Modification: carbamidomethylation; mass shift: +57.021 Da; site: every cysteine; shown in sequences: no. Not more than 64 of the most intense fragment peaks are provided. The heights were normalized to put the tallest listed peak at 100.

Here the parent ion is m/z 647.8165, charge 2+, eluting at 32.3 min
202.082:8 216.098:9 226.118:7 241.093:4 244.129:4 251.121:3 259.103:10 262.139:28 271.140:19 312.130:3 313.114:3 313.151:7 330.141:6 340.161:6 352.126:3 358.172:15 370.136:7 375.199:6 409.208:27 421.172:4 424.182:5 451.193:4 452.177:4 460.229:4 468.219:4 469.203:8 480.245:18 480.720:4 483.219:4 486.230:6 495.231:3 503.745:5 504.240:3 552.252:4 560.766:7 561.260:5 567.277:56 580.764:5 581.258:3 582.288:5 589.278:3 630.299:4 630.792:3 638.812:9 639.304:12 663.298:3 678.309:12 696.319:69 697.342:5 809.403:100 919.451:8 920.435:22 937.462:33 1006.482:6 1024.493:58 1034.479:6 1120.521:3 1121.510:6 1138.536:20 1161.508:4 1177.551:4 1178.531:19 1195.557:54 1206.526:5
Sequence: VGNSQLESAFDK (prob. 99%)
Modifications: none; Theoretical neutral mass: 1293.6201 Da; Mass error: -1.3 ppm; Cleavages seen: 10 of 11; Protein: Exocyst complex protein EXO70 (CTHT_0034090, G0S641); Residues: 143-154; Species: Chaetomium thermophilum; Precursor neutral mass: 1293.618 Da; Stretches of unproven order: D11-K12
Interpreted peaks: 202.082 is internal NS, 216.098 is internal SQ, 241.093 is internal GNS-18, 244.129 is y2-18, 259.103 is internal GNS, 262.139 is y2, 271.140 is b3, 312.130 is internal NSQ-18, 330.141 is internal NSQ, 340.161 is b4-18, 358.172 is b4, 409.208 is y3, 421.172 is internal SAFD, 460.229 is y8-18^2, 468.219 is b5-18, 469.203 is b5-17, 480.245 is y4, 486.230 is b5, 503.745 is y9-18^2, 504.240 is y9-17^2, 560.766 is y10-18^2, 561.260 is y10-17^2, 567.277 is y5, 582.288 is b6-17, 589.278 is y11-18^2, 638.812 is prec-18^2, 639.304 is prec-17^2, 678.309 is y6-18, 696.319 is y6, 809.403 is y7, 919.451 is y8-18, 920.435 is y8-17, 937.462 is y8, 1006.482 is y9-18, 1024.493 is y9, 1120.521 is y10-18, 1121.510 is y10-17, 1138.536 is y10, 1177.551 is y11-18, 1178.531 is y11-17, 1195.557 is y11

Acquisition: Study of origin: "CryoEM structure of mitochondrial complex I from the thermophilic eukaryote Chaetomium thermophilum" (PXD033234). Sample source (organism): Thermochaetoides thermophila. The proteins had been digested by trypsin. Tandem mass spectra were obtained on Orbitrap Fusion Lumos by means of HCD fragmentation.